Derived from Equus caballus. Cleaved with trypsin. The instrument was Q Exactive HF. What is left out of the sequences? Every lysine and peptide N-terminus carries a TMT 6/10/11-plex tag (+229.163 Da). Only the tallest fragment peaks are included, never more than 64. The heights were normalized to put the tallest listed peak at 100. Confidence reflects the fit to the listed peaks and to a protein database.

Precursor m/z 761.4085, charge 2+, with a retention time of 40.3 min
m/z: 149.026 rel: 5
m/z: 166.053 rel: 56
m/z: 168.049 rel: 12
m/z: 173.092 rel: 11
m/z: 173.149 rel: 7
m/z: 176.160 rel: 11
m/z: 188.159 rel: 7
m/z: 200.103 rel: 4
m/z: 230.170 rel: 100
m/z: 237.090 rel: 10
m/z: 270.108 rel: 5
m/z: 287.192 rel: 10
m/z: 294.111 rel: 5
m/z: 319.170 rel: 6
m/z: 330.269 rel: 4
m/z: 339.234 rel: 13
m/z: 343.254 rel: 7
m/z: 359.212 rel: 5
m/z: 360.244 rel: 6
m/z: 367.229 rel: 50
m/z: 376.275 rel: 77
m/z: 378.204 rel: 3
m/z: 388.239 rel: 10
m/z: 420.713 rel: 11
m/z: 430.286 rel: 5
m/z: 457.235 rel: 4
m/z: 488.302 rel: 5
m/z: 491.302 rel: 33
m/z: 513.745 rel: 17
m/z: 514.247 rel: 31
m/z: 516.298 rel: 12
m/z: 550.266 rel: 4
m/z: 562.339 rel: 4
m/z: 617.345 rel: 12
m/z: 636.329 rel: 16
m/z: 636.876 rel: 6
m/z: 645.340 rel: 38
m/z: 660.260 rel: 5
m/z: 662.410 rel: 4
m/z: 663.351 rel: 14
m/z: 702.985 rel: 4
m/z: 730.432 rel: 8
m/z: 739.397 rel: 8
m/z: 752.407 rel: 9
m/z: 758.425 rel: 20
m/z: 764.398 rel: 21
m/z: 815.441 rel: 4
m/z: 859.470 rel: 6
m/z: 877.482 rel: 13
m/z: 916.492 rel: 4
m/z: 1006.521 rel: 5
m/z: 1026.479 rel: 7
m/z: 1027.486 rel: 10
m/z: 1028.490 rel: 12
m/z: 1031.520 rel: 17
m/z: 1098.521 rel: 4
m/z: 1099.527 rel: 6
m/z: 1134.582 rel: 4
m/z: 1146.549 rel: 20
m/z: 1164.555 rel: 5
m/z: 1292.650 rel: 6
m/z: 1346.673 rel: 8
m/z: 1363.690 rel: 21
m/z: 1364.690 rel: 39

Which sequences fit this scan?
1. GTQEITGDDK: secure, 99%

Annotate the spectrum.
cleaved tag (230.170), b1 (287.192), a2 (360.244), y1 (376.275), b2 (388.239), a3 (488.302), y2 (491.302), b3 (516.298), a4 (617.345), b4 (645.340), y4 (663.351), a5 (730.432), precursor-H2O^2+ (752.407), b5 (758.425), y5 (764.398), b6 (859.470), y6 (877.482), b7 (916.492), y7 (1006.521), b8 (1031.520), y8 (1134.582), b9 (1146.549)